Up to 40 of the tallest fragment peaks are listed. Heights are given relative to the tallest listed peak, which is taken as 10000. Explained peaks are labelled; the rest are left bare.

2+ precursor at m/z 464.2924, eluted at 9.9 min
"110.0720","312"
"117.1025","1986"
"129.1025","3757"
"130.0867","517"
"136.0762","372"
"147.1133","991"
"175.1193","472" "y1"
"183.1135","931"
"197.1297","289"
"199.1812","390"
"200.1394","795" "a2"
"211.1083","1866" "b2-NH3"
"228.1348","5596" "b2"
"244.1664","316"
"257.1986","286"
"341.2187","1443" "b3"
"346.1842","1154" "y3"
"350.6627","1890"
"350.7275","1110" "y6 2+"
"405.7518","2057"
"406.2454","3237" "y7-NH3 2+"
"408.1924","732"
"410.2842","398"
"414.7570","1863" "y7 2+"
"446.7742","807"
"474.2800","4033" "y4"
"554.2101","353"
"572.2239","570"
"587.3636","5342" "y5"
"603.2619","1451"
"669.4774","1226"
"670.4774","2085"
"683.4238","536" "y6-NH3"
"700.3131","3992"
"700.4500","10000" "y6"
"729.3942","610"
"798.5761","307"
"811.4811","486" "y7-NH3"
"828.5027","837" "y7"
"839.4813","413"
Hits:
1. VQLIKNGR 0.99
Modifications: none
Elemental formula: C40H74N14O11
Mass error: +4.4 ppm
Explained intensity: 59%
Bond coverage: 6 of 7
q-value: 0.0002
Taxon: Methanococcus maripaludis
Observed mass: 926.570 Da
Residues whose order the peaks leave open: N6-G7

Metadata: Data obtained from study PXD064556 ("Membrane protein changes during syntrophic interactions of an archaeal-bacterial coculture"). Species listed for the study: Nitratidesulfovibrio vulgaris str. Hildenborough and Methanococcus maripaludis S2. Sample details: treatment: monoculture; material: whole cells; medium: CCMA medium, anaerobic, 37 °C; time: stationary phase. The proteins underwent trypsin digestion. Instrument and fragmentation method: Orbitrap Exploris 480, HCD.